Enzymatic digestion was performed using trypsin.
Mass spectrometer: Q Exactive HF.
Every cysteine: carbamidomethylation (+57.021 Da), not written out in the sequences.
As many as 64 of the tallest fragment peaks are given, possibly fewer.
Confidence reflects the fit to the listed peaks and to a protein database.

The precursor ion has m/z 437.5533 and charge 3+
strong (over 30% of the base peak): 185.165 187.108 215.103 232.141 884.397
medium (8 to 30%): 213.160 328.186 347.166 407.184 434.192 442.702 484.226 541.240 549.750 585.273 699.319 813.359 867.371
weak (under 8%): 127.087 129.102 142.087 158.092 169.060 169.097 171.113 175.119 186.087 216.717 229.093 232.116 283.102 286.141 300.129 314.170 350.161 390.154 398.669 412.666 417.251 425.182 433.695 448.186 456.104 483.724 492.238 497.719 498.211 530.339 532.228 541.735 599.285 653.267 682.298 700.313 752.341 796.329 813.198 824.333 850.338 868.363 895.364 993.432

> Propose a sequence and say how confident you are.
* LVDVANNTHDGR, probability 0.99

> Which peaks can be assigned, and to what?
158.092 is y1-NH3, 171.113 is internal VA, 175.119 is y1, 185.165 is a2, 186.087 is internal AN, 187.108 is internal VD-CO, 213.160 is b2, 215.103 is internal VD, 229.093 is internal NN, 232.141 is y2, 286.141 is internal DVA, 300.129 is internal ANN, 314.170 is internal VDV, 328.186 is b3, 347.166 is y3, 350.161 is y6(2+), 398.669 is y7-NH3(2+), 407.184 is y7(2+), 433.695 is y8-H2O(2+), 434.192 is y8-NH3(2+), 442.702 is y8(2+), 483.724 is y9-NH3(2+), 484.226 is y4, 492.238 is y9(2+), 541.240 is y10-NH3(2+), 549.750 is y10(2+), 585.273 is y5, 599.285 is y11(2+), 699.319 is y6, 796.329 is y7-NH3, 813.359 is y7, 867.371 is y8-NH3, 884.397 is y8

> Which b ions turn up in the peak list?
b2 and b3.

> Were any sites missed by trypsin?
It has none.

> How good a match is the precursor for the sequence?
The theoretical value, m/z 437.5531, yields a relative error of +0.5 ppm.